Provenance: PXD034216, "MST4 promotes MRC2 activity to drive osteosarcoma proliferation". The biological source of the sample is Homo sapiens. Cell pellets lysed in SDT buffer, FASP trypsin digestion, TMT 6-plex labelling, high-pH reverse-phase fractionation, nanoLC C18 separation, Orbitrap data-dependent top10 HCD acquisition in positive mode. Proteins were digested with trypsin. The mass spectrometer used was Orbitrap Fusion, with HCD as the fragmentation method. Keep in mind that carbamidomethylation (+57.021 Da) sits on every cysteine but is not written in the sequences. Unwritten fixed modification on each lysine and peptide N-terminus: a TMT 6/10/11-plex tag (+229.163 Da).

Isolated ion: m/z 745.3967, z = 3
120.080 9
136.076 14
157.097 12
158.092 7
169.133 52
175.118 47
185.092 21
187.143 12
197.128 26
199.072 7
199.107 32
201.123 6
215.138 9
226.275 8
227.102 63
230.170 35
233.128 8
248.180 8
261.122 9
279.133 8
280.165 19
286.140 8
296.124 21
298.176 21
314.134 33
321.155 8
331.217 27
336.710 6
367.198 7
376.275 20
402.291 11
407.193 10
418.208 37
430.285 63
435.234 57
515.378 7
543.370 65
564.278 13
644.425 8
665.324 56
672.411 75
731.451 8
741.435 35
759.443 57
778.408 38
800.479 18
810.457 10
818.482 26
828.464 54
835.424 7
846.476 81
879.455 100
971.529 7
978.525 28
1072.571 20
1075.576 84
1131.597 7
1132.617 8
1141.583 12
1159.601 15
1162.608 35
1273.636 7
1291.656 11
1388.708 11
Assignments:
| m/z | ion |
|---|---|
| 136.076 | immonium Y |
| 157.097 | internal SP-CO |
| 158.092 | y1-NH3 |
| 169.133 | internal PV-CO |
| 175.118 | y1 |
| 185.092 | internal SP |
| 187.143 | internal TI-CO |
| 197.128 | internal PV |
| 199.107 | internal PE-CO |
| 201.123 | internal VT |
| 215.138 | internal TI |
| 227.102 | internal PE |
| 230.170 | intact tag |
| 233.128 | internal PY-CO |
| 261.122 | internal PY |
| 280.165 | internal PVT-H2O |
| 296.124 | internal SPE-H2O |
| 298.176 | internal PVT |
| 314.134 | internal SPE |
| 321.155 | y2-NH3 |
| 331.217 | b1 |
| 402.291 | a2 |
| 418.208 | y3-NH3 |
| 430.285 | b2 |
| 435.234 | y3 |
| 515.378 | a3 |
| 543.370 | b3 |
| 564.278 | y4 |
| 665.324 | y5 |
| 672.411 | b4 |
| 731.451 | a5 |
| 741.435 | b5-H2O |
| 759.443 | b5 |
| 778.408 | y6 |
| 818.482 | a6 |
| 828.464 | b6-H2O |
| 846.476 | b6 |
| 879.455 | y7 |
| 978.525 | y8 |
| 1072.571 | b8 |
| 1075.576 | y9 |
| 1141.583 | b9-H2O |
| 1159.601 | b9 |
| 1162.608 | y10 |
| 1273.636 | y11-H2O |
| 1291.656 | y11 |
| 1388.708 | y12 |
Best match: TVIESSPESPVTITEPYR (confidence 99%)
Mods: only the fixed ones | Molecular formula: C96[13C]4H161N22[15N]O34 | Monoisotopic mass: 2233.1681 Da | Error: +0.1 ppm | Explained intensity: 91% | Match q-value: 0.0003 | Organism: Homo sapiens | Observed mass: 2233.168 Da | Order not shown by the fragments: P16-Y17